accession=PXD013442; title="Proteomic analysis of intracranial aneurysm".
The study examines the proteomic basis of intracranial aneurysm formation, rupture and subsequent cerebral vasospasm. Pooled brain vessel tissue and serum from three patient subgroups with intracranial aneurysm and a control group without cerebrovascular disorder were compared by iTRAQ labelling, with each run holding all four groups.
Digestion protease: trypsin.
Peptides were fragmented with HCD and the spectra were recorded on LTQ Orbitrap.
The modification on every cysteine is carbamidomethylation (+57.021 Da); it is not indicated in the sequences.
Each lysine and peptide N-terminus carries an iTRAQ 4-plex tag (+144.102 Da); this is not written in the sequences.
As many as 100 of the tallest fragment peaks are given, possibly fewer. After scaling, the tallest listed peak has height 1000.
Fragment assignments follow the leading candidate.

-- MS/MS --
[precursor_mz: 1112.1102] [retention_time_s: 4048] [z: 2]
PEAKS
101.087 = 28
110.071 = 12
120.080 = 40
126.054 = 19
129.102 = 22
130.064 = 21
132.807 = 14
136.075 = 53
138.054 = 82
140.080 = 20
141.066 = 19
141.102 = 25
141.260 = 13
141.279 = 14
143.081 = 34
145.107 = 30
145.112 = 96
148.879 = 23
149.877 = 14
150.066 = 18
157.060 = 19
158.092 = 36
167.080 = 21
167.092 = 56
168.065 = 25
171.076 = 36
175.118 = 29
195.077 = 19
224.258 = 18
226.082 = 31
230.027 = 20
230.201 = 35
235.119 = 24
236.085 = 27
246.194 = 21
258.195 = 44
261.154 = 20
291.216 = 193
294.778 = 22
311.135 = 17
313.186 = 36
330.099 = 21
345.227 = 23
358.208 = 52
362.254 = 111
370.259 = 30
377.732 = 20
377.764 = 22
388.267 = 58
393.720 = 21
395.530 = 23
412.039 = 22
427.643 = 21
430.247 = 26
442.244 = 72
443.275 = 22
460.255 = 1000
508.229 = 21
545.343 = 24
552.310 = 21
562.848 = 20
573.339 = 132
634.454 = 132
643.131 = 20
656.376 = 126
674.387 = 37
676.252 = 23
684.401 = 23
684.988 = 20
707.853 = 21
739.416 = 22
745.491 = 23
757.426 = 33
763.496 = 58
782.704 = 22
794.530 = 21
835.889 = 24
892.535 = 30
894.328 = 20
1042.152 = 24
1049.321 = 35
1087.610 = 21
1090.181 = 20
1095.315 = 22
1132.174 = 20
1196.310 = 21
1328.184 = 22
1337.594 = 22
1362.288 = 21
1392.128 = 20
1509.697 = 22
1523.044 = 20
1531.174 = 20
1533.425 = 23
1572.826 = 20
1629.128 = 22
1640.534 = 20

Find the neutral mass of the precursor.
2222.206 Da, the result of (m/z minus 1.00728) times 2.

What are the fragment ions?
291.216 y1, 362.254 y2, 634.454 y3, 763.496 y4, 892.535 y5, 258.195 b1, 345.227 b2, 460.255 b3, 573.339 b4, 674.387 b5, 745.491 y4-H2O, 442.244 b3-H2O, 656.376 b5-H2O, 757.426 b6-H2O, 230.201 a1, 545.343 a4

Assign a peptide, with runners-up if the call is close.
ISDLTTNLAEEEEKAK (99%)

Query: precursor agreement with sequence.
Using the theoretical m/z of 1112.1076, one obtains an error of +2.3 ppm.

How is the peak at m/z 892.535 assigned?
Ion y5 is the peak at m/z 892.535: the last 5 residues (EEKAK), charge 1+.

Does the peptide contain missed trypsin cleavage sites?
Missed cleavages: 1; C-terminal to K14.